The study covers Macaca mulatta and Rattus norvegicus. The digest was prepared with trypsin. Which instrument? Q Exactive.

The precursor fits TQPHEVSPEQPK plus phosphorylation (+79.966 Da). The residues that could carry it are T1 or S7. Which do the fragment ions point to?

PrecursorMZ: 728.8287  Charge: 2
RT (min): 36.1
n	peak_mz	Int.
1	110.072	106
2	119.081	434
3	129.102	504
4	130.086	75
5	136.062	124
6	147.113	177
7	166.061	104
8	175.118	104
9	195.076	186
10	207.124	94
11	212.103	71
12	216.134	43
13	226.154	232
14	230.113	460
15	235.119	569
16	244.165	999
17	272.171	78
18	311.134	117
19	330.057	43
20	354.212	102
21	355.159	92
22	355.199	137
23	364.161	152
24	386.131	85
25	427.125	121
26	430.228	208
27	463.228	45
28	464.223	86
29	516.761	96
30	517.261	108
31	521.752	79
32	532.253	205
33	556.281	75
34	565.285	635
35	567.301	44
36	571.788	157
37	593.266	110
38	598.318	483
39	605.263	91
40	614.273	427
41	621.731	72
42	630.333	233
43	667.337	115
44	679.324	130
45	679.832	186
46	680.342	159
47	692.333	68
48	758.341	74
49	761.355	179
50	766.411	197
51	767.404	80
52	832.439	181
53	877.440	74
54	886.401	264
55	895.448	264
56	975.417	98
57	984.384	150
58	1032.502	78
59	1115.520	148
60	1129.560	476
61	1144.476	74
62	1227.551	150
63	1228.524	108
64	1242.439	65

The site that agrees with b2 at 230.113, b5 at 593.266 and y10 2+ at 614.273 is S7 and not T1. It is on S7, making the peptide TQPHEVS[Phospho]PEQPK.

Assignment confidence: firm, 99%
Peak annotations: imm(H) at 110.07; y1-H2O at 129.10; y1-NH3 at 130.09; y1 at 147.11; internal PH-CO at 207.12; b2-H2O at 212.10; y2-H2O at 226.15; b2 at 230.11; internal PH at 235.12; y2 at 244.17; y3-H2O at 354.21; internal PEQ at 355.16; y3-NH3 at 355.20; internal PHE at 364.16; internal PHEV at 463.23; b4 at 464.22; y9-H3PO4 2+ at 516.76; y9-H3PO4 2+ isotope at 517.26; y10-H3PO4 2+ at 565.29; b5 at 593.27; y5 at 598.32; y10-H2O 2+ at 605.26; y10 2+ at 614.27; y6-H3PO4 at 667.34; parent-H3PO4 2+ at 679.83; b6 at 692.33; b7-H3PO4 at 761.36; y7-H3PO4 at 766.41; y8-H3PO4 at 895.45; y8-H2O at 975.42; y9-H3PO4 at 1032.50; y10-H3PO4 at 1129.56